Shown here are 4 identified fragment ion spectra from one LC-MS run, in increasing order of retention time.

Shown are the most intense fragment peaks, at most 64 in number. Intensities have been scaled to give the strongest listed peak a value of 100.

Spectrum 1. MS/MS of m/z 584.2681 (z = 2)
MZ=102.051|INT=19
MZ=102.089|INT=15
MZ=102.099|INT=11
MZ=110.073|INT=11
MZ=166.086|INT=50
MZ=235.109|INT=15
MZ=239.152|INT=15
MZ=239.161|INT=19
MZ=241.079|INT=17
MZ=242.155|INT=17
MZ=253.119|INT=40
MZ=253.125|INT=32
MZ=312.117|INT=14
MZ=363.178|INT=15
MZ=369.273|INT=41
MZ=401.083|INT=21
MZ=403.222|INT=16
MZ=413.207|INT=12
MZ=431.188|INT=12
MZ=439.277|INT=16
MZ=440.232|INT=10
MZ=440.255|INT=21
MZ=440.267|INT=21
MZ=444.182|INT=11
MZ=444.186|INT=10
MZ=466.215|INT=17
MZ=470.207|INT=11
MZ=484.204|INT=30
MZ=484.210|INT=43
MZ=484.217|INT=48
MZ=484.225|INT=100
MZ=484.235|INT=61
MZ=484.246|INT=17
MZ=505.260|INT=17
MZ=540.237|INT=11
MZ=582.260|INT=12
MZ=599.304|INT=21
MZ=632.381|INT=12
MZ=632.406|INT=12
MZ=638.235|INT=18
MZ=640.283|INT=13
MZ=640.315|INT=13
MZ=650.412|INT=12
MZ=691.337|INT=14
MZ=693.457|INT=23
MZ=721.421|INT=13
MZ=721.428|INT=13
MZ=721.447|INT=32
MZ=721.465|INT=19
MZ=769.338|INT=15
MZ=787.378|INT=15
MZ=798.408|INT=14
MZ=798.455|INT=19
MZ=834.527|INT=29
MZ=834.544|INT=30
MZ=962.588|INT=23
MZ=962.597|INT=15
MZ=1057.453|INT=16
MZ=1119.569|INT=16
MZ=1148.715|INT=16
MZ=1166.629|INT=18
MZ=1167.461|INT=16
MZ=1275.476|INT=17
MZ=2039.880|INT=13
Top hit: EEAENTLQSF
ID confidence: probable, 90%
Next best: none found
Fragment annotation:
MZ=102.051|INT=19 [a1+]
MZ=102.089|INT=15 [unassigned]
MZ=102.099|INT=11 [unassigned]
MZ=110.073|INT=11 [unassigned]
MZ=166.086|INT=50 [y1+]
MZ=235.109|INT=15 [y2-H2O+]
MZ=239.152|INT=15 [unassigned]
MZ=239.161|INT=19 [unassigned]
MZ=241.079|INT=17 [b2-H2O+]
MZ=242.155|INT=17 [unassigned]
MZ=253.119|INT=40 [y2+]
MZ=253.125|INT=32 [unassigned]
MZ=312.117|INT=14 [b3-H2O+]
MZ=363.178|INT=15 [y3-H2O+]
MZ=369.273|INT=41 [unassigned]
MZ=401.083|INT=21 [unassigned]
MZ=403.222|INT=16 [unassigned]
MZ=413.207|INT=12 [unassigned]
MZ=431.188|INT=12 [unassigned]
MZ=439.277|INT=16 [unassigned]
MZ=440.232|INT=10 [unassigned]
MZ=440.255|INT=21 [unassigned]
MZ=440.267|INT=21 [unassigned]
MZ=444.182|INT=11 [unassigned]
MZ=444.186|INT=10 [unassigned]
MZ=466.215|INT=17 [unassigned]
MZ=470.207|INT=11 [unassigned]
MZ=484.204|INT=30 [unassigned]
MZ=484.210|INT=43 [unassigned]
MZ=484.217|INT=48 [unassigned]
MZ=484.225|INT=100 [unassigned]
MZ=484.235|INT=61 [unassigned]
MZ=484.246|INT=17 [unassigned]
MZ=505.260|INT=17 [unassigned]
MZ=540.237|INT=11 [unassigned]
MZ=582.260|INT=12 [unassigned]
MZ=599.304|INT=21 [unassigned]
MZ=632.381|INT=12 [unassigned]
MZ=632.406|INT=12 [unassigned]
MZ=638.235|INT=18 [unassigned]
MZ=640.283|INT=13 [unassigned]
MZ=640.315|INT=13 [unassigned]
MZ=650.412|INT=12 [unassigned]
MZ=691.337|INT=14 [y6-H2O+]
MZ=693.457|INT=23 [unassigned]
MZ=721.421|INT=13 [unassigned]
MZ=721.428|INT=13 [unassigned]
MZ=721.447|INT=32 [unassigned]
MZ=721.465|INT=19 [unassigned]
MZ=769.338|INT=15 [b7-H2O+]
MZ=787.378|INT=15 [b7+]
MZ=798.408|INT=14 [unassigned]
MZ=798.455|INT=19 [unassigned]
MZ=834.527|INT=29 [unassigned]
MZ=834.544|INT=30 [unassigned]
MZ=962.588|INT=23 [unassigned]
MZ=962.597|INT=15 [unassigned]
MZ=1057.453|INT=16 [unassigned]
MZ=1119.569|INT=16 [unassigned]
MZ=1148.715|INT=16 [unassigned]
MZ=1166.629|INT=18 [unassigned]
MZ=1167.461|INT=16 [unassigned]
MZ=1275.476|INT=17 [unassigned]
MZ=2039.880|INT=13 [unassigned]

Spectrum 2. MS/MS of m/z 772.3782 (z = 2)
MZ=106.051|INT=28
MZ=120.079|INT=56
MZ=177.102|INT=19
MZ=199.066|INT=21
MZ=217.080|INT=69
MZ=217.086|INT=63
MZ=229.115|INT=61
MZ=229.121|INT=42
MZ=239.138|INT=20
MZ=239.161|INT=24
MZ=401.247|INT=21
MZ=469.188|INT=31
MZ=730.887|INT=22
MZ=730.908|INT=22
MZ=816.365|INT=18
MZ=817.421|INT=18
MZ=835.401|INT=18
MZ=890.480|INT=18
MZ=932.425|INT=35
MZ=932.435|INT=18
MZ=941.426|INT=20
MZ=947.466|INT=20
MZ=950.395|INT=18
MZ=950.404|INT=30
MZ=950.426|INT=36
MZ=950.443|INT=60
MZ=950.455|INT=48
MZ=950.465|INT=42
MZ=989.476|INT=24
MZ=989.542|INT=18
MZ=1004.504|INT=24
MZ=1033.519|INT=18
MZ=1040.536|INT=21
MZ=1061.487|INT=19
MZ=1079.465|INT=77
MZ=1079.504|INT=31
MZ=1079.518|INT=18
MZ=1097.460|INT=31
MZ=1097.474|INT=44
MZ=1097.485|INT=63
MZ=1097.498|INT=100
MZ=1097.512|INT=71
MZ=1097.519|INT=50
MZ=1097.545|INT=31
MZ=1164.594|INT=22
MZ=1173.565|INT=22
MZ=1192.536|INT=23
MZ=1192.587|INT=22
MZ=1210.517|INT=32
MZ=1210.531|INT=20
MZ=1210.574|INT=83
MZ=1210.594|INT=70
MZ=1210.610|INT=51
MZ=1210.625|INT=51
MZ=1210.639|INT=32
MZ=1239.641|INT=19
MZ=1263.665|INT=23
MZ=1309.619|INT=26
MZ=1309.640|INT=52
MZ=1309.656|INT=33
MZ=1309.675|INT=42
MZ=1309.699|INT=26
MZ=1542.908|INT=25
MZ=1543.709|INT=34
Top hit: GFTNKGTEDFIVES
ID confidence: probable, 90%
Next best: none found
Fragment annotation:
MZ=106.051|INT=28 [y1+]
MZ=120.079|INT=56 [imm F]
MZ=177.102|INT=19 [a2+]
MZ=199.066|INT=21 [unassigned]
MZ=217.080|INT=69 [y2-H2O+]
MZ=217.086|INT=63 [unassigned]
MZ=229.115|INT=61 [unassigned]
MZ=229.121|INT=42 [unassigned]
MZ=239.138|INT=20 [unassigned]
MZ=239.161|INT=24 [unassigned]
MZ=401.247|INT=21 [unassigned]
MZ=469.188|INT=31 [unassigned]
MZ=730.887|INT=22 [unassigned]
MZ=730.908|INT=22 [unassigned]
MZ=816.365|INT=18 [unassigned]
MZ=817.421|INT=18 [unassigned]
MZ=835.401|INT=18 [b8+]
MZ=890.480|INT=18 [unassigned]
MZ=932.425|INT=35 [b9-H2O+]
MZ=932.435|INT=18 [unassigned]
MZ=941.426|INT=20 [unassigned]
MZ=947.466|INT=20 [unassigned]
MZ=950.395|INT=18 [unassigned]
MZ=950.404|INT=30 [unassigned]
MZ=950.426|INT=36 [b9+]
MZ=950.443|INT=60 [unassigned]
MZ=950.455|INT=48 [unassigned]
MZ=950.465|INT=42 [unassigned]
MZ=989.476|INT=24 [unassigned]
MZ=989.542|INT=18 [unassigned]
MZ=1004.504|INT=24 [unassigned]
MZ=1033.519|INT=18 [unassigned]
MZ=1040.536|INT=21 [unassigned]
MZ=1061.487|INT=19 [unassigned]
MZ=1079.465|INT=77 [b10-H2O+]
MZ=1079.504|INT=31 [unassigned]
MZ=1079.518|INT=18 [unassigned]
MZ=1097.460|INT=31 [unassigned]
MZ=1097.474|INT=44 [unassigned]
MZ=1097.485|INT=63 [b10+]
MZ=1097.498|INT=100 [unassigned]
MZ=1097.512|INT=71 [unassigned]
MZ=1097.519|INT=50 [unassigned]
MZ=1097.545|INT=31 [unassigned]
MZ=1164.594|INT=22 [unassigned]
MZ=1173.565|INT=22 [unassigned]
MZ=1192.536|INT=23 [unassigned]
MZ=1192.587|INT=22 [b11-H2O+]
MZ=1210.517|INT=32 [unassigned]
MZ=1210.531|INT=20 [unassigned]
MZ=1210.574|INT=83 [b11+]
MZ=1210.594|INT=70 [unassigned]
MZ=1210.610|INT=51 [unassigned]
MZ=1210.625|INT=51 [unassigned]
MZ=1210.639|INT=32 [unassigned]
MZ=1239.641|INT=19 [unassigned]
MZ=1263.665|INT=23 [unassigned]
MZ=1309.619|INT=26 [unassigned]
MZ=1309.640|INT=52 [b12+]
MZ=1309.656|INT=33 [unassigned]
MZ=1309.675|INT=42 [unassigned]
MZ=1309.699|INT=26 [unassigned]
MZ=1542.908|INT=25 [unassigned]
MZ=1543.709|INT=34 [unassigned]

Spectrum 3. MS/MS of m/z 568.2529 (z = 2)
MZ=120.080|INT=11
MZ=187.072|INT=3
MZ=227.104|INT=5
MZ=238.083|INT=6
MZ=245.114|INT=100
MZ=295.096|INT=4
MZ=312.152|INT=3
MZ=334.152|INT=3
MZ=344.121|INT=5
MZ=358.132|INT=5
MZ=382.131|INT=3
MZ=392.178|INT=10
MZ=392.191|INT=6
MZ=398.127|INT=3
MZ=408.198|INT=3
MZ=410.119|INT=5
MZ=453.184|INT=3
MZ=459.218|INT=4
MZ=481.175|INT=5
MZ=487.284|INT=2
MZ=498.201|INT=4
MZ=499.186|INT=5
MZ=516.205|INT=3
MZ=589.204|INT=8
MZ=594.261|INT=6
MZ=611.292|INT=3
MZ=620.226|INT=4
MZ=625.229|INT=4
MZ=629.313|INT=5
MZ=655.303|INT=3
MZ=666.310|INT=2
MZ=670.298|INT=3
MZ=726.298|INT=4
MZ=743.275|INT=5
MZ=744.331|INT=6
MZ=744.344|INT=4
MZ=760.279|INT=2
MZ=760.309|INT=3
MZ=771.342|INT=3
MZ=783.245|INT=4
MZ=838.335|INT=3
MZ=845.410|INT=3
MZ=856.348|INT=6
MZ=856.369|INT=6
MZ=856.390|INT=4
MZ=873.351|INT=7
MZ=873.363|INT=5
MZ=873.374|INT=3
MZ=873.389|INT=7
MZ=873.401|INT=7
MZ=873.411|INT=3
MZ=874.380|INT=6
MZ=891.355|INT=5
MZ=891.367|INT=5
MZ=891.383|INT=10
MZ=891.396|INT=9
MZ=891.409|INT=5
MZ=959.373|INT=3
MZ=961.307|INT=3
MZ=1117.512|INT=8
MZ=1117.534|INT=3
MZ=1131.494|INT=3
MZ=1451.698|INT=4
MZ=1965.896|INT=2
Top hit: ADGNGTIDFPE
ID confidence: probable, 95%
Next best: none found
Fragment annotation:
MZ=120.080|INT=11 [imm F]
MZ=187.072|INT=3 [b2+]
MZ=227.104|INT=5 [y2-H2O+]
MZ=238.083|INT=6 [unassigned]
MZ=245.114|INT=100 [y2+]
MZ=295.096|INT=4 [unassigned]
MZ=312.152|INT=3 [unassigned]
MZ=334.152|INT=3 [unassigned]
MZ=344.121|INT=5 [DGNG internal]
MZ=358.132|INT=5 [b4+]
MZ=382.131|INT=3 [unassigned]
MZ=392.178|INT=10 [y3+]
MZ=392.191|INT=6 [unassigned]
MZ=398.127|INT=3 [b5-NH3+]
MZ=408.198|INT=3 [unassigned]
MZ=410.119|INT=5 [unassigned]
MZ=453.184|INT=3 [unassigned]
MZ=459.218|INT=4 [unassigned]
MZ=481.175|INT=5 [unassigned]
MZ=487.284|INT=2 [unassigned]
MZ=498.201|INT=4 [b6-H2O+]
MZ=499.186|INT=5 [b6-NH3+]
MZ=516.205|INT=3 [b6+]
MZ=589.204|INT=8 [unassigned]
MZ=594.261|INT=6 [unassigned]
MZ=611.292|INT=3 [b7-H2O+]
MZ=620.226|INT=4 [unassigned]
MZ=625.229|INT=4 [unassigned]
MZ=629.313|INT=5 [b7+]
MZ=655.303|INT=3 [unassigned]
MZ=666.310|INT=2 [unassigned]
MZ=670.298|INT=3 [unassigned]
MZ=726.298|INT=4 [b8-H2O+]
MZ=743.275|INT=5 [unassigned]
MZ=744.331|INT=6 [b8+]
MZ=744.344|INT=4 [unassigned]
MZ=760.279|INT=2 [unassigned]
MZ=760.309|INT=3 [unassigned]
MZ=771.342|INT=3 [unassigned]
MZ=783.245|INT=4 [unassigned]
MZ=838.335|INT=3 [unassigned]
MZ=845.410|INT=3 [unassigned]
MZ=856.348|INT=6 [unassigned]
MZ=856.369|INT=6 [unassigned]
MZ=856.390|INT=4 [unassigned]
MZ=873.351|INT=7 [unassigned]
MZ=873.363|INT=5 [unassigned]
MZ=873.374|INT=3 [b9-H2O+]
MZ=873.389|INT=7 [unassigned]
MZ=873.401|INT=7 [unassigned]
MZ=873.411|INT=3 [unassigned]
MZ=874.380|INT=6 [b9-NH3+]
MZ=891.355|INT=5 [unassigned]
MZ=891.367|INT=5 [unassigned]
MZ=891.383|INT=10 [b9+]
MZ=891.396|INT=9 [unassigned]
MZ=891.409|INT=5 [unassigned]
MZ=959.373|INT=3 [unassigned]
MZ=961.307|INT=3 [unassigned]
MZ=1117.512|INT=8 [unassigned]
MZ=1117.534|INT=3 [unassigned]
MZ=1131.494|INT=3 [unassigned]
MZ=1451.698|INT=4 [unassigned]
MZ=1965.896|INT=2 [unassigned]

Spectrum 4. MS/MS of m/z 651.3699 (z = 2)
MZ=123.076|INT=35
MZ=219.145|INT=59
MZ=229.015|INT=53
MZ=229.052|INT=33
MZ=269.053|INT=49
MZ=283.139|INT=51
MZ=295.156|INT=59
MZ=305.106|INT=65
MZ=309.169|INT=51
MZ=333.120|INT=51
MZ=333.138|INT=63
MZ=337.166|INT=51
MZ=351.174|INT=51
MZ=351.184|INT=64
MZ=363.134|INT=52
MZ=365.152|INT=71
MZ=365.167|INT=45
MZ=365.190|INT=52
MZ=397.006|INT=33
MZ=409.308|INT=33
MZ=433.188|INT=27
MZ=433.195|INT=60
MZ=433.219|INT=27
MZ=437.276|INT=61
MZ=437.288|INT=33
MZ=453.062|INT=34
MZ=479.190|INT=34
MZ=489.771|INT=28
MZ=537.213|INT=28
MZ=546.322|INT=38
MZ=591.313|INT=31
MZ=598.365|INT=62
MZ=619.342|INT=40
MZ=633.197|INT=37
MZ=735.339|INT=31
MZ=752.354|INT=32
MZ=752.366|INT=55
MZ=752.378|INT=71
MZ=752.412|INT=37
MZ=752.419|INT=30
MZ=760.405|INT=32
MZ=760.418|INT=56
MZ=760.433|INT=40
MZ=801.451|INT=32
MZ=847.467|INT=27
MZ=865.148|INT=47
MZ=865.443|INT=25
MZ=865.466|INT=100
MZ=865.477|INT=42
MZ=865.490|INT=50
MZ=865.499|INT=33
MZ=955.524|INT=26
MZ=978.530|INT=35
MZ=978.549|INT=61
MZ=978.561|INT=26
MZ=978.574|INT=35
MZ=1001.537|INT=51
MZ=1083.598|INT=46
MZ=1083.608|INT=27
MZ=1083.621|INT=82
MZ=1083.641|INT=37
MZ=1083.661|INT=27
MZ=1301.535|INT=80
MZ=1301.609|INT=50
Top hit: (-17.03)-QVIILNHPGQIS
ID confidence: probable, 90%
Next best: none found
Fragment annotation:
MZ=123.076|INT=35 [unassigned]
MZ=219.145|INT=59 [unassigned]
MZ=229.015|INT=53 [unassigned]
MZ=229.052|INT=33 [unassigned]
MZ=269.053|INT=49 [unassigned]
MZ=283.139|INT=51 [unassigned]
MZ=295.156|INT=59 [unassigned]
MZ=305.106|INT=65 [unassigned]
MZ=309.169|INT=51 [unassigned]
MZ=333.120|INT=51 [unassigned]
MZ=333.138|INT=63 [unassigned]
MZ=337.166|INT=51 [unassigned]
MZ=351.174|INT=51 [unassigned]
MZ=351.184|INT=64 [unassigned]
MZ=363.134|INT=52 [unassigned]
MZ=365.152|INT=71 [unassigned]
MZ=365.167|INT=45 [unassigned]
MZ=365.190|INT=52 [unassigned]
MZ=397.006|INT=33 [unassigned]
MZ=409.308|INT=33 [unassigned]
MZ=433.188|INT=27 [unassigned]
MZ=433.195|INT=60 [unassigned]
MZ=433.219|INT=27 [y8++]
MZ=437.276|INT=61 [b4+]
MZ=437.288|INT=33 [unassigned]
MZ=453.062|INT=34 [unassigned]
MZ=479.190|INT=34 [unassigned]
MZ=489.771|INT=28 [y9++]
MZ=537.213|INT=28 [unassigned]
MZ=546.322|INT=38 [y10++]
MZ=591.313|INT=31 [unassigned]
MZ=598.365|INT=62 [unassigned]
MZ=619.342|INT=40 [unassigned]
MZ=633.197|INT=37 [unassigned]
MZ=735.339|INT=31 [y7-NH3+]
MZ=752.354|INT=32 [unassigned]
MZ=752.366|INT=55 [y7+]
MZ=752.378|INT=71 [unassigned]
MZ=752.412|INT=37 [unassigned]
MZ=752.419|INT=30 [unassigned]
MZ=760.405|INT=32 [unassigned]
MZ=760.418|INT=56 [unassigned]
MZ=760.433|INT=40 [unassigned]
MZ=801.451|INT=32 [b7+]
MZ=847.467|INT=27 [y8-H2O+]
MZ=865.148|INT=47 [unassigned]
MZ=865.443|INT=25 [y8+]
MZ=865.466|INT=100 [unassigned]
MZ=865.477|INT=42 [unassigned]
MZ=865.490|INT=50 [unassigned]
MZ=865.499|INT=33 [unassigned]
MZ=955.524|INT=26 [b9+]
MZ=978.530|INT=35 [y9+]
MZ=978.549|INT=61 [unassigned]
MZ=978.561|INT=26 [unassigned]
MZ=978.574|INT=35 [unassigned]
MZ=1001.537|INT=51 [unassigned]
MZ=1083.598|INT=46 [b10+]
MZ=1083.608|INT=27 [unassigned]
MZ=1083.621|INT=82 [unassigned]
MZ=1083.641|INT=37 [unassigned]
MZ=1083.661|INT=27 [unassigned]
MZ=1301.535|INT=80 [unassigned]
MZ=1301.609|INT=50 [unassigned]

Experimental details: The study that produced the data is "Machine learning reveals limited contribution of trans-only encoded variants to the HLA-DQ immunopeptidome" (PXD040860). Organism: Homo sapiens. Experimental condition: run type: fraction series; strain: IHW09063; material: HLA-homozygous B lymphoblastoid cells; medium: RPMI with 15% fetal bovine serum and sodium pyruvate; extract: HLA-DQ-bound peptides (SPVL3 antibody affinity eluate); fraction: RP-HPLC fraction 20. No digest: the peptides were measured without adding a protease. Run on TripleTOF 5600.